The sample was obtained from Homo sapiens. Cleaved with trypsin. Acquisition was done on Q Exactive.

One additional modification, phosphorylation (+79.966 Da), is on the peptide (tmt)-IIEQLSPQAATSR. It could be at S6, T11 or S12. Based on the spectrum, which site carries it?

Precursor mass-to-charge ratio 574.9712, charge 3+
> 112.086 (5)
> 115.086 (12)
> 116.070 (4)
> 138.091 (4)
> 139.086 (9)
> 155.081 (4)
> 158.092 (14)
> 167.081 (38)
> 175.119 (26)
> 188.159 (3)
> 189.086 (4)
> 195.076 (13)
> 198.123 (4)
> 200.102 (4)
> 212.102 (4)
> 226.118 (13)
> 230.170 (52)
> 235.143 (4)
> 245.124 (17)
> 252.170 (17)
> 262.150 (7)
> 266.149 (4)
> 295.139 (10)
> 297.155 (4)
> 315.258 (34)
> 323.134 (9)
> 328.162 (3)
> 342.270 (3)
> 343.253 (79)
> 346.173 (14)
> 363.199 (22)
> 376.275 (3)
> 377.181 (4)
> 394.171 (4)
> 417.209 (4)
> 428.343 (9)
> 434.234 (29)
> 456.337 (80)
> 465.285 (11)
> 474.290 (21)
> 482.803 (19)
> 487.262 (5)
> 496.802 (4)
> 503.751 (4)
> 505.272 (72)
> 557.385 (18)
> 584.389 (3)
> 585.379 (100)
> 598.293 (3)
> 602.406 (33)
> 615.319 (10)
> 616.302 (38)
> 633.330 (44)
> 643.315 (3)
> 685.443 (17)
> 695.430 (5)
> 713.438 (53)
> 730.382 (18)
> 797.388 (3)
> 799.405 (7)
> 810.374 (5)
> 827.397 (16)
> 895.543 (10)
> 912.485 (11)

The modification is placed on S6, which gives (tmt)-IIEQLS(ph)PQAATSR. The modification must be on S6, not on T11, to fit y4 at 434.234, y5 at 505.272 and y6 at 633.330. A fit to y4 at 434.234, y5 at 505.272 and y6 at 633.330 is obtained with S6 and not with S12.

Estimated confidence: 99%
Peak assignments: 112.086 is immonium R-NH3, 158.092 is y1-NH3, 175.119 is y1, 189.086 is int TS, 198.123 is int PQ-CO, 200.102 is int QA, 226.118 is int PQ, 230.170 is cleaved tag, 245.124 is y2-NH3, 262.150 is y2, 297.155 is int PQA, 315.258 is a1, 343.253 is b1, 346.173 is y3-NH3, 363.199 is y3, 417.209 is y4-NH3, 428.343 is a2, 434.234 is y4, 456.337 is b2, 487.262 is y5-H2O, 505.272 is y5, 557.385 is a3, 585.379 is b3, 615.319 is y6-H2O, 616.302 is y6-NH3, 633.330 is y6, 685.443 is a4, 695.430 is b4-H2O, 713.438 is b4, 730.382 is y7, 799.405 is y8-H3PO4, 895.543 is b6-H3PO4, 912.485 is y9-H3PO4